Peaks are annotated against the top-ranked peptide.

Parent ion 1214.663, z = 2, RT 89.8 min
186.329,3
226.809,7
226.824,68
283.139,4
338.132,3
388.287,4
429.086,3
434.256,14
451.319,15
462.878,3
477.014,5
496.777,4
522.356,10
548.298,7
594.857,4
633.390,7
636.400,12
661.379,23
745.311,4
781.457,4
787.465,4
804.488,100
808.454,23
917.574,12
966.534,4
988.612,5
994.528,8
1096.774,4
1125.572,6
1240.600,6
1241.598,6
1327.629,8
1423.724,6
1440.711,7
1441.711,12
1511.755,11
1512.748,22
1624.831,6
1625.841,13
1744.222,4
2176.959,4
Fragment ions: 451.319 (y1), 522.356 (y2), 636.400 (y3), 804.488 (y5), 917.574 (y6), 988.612 (y7), 434.256 (b1), 548.298 (b3), 661.379 (b4), 808.454 (b5), 994.528 (b6), 1125.572 (b7), 1240.600 (b8), 1327.629 (b9), 1440.711 (b10), 1511.755 (b11), 1624.831 (b12), 787.465 (y5-NH3), 633.390 (a4), 966.534 (a6), 283.139 (int(PAN)), 1241.598 (b8 iso1), 1441.711 (b10 iso1)
Interpretation: (+304.21)-EGGIFWMDSLAIPANAK(+304.21)
Conf.: 99%
Calculated mass: 2427.3117 Da
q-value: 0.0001
Neutral mass: 2427.311 Da
Order not shown by the fragments: P13-A14

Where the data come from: Proteins were subjected to digestion with trypsin. The instrument in this experiment was Orbitrap Fusion Lumos.